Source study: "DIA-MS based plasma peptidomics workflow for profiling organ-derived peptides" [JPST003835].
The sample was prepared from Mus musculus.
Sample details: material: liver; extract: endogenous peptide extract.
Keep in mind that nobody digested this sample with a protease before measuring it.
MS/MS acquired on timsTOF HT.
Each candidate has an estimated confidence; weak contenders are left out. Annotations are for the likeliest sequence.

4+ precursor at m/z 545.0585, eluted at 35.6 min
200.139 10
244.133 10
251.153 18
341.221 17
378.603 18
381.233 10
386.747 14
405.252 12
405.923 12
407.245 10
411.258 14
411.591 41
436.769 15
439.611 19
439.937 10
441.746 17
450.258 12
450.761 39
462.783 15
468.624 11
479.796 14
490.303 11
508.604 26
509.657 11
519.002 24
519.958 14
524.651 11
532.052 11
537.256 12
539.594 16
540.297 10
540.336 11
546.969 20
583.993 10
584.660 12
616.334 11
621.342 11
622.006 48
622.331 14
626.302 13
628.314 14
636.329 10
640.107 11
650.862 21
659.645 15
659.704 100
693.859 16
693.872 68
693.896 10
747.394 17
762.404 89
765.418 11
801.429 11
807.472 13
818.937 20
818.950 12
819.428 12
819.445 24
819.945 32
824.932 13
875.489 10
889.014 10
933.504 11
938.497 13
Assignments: y18^3 at 659.704, y14^2 at 762.404, y13^2 at 693.872, y17^3 at 622.006, y15^2 iso2 at 819.945, y14^3 at 508.604, y15^2 iso1 at 819.445, y15^2 at 818.937, int(IIN) at 341.221, y8-NH3^2 at 441.746, y8^2 at 450.258, y16^2 at 875.489, y16^3 at 583.993
First choice: SIINIIHSSLAEPRVSVREG (strong)
Formula: C94H161N29O30 | Theoretical neutral mass: 2176.1964 Da | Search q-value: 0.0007 | Order taken from the database: S1-I2, S8-E12, P13-G20